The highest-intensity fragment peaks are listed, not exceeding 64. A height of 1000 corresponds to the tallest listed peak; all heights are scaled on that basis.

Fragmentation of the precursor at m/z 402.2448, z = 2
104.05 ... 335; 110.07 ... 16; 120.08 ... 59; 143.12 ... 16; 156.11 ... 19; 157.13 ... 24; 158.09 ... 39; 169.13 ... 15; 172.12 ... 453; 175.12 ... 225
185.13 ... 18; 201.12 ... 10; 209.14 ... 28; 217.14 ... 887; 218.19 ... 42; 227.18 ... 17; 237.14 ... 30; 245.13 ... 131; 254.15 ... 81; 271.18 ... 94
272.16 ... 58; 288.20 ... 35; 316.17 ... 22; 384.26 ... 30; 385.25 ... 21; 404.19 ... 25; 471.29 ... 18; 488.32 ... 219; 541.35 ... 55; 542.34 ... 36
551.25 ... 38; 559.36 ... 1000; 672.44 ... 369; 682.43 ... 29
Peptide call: MLASLIR, probability 60%; or MLASLLR, probability 30%; or MIATVLR, probability 5%
Neutral mass: 802.475 Da
Fragment matches under the best match:
104.05 ... 335 (immonium M); 110.07 ... 16 (unknown); 120.08 ... 59 (unknown); 143.12 ... 16 (unknown); 156.11 ... 19 (unknown); 157.13 ... 24 (internal LA-CO); 158.09 ... 39 (y(1)-NH3+); 169.13 ... 15 (unknown); 172.12 ... 453 (unknown); 175.12 ... 225 (y(1)+)
185.13 ... 18 (internal LA); 201.12 ... 10 (internal SL); 209.14 ... 28 (unknown); 217.14 ... 887 (a(2)+); 218.19 ... 42 (unknown); 227.18 ... 17 (internal LI); 237.14 ... 30 (unknown); 245.13 ... 131 (b(2)+); 254.15 ... 81 (internal LAS-H2O); 271.18 ... 94 (y(2)-NH3+)
272.16 ... 58 (internal LAS); 288.20 ... 35 (y(2)+); 316.17 ... 22 (b(3)+); 384.26 ... 30 (y(3)-NH3+); 385.25 ... 21 (internal LASL); 404.19 ... 25 (unknown); 471.29 ... 18 (y(4)-NH3+); 488.32 ... 219 (y(4)+); 541.35 ... 55 (y(5)-H2O+); 542.34 ... 36 (unknown)
551.25 ... 38 (unknown); 559.36 ... 1000 (y(5)+); 672.44 ... 369 (y(6)+); 682.43 ... 29 (unknown)

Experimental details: Peptides were produced with trypsin as the protease. MS/MS acquired on Q Exactive.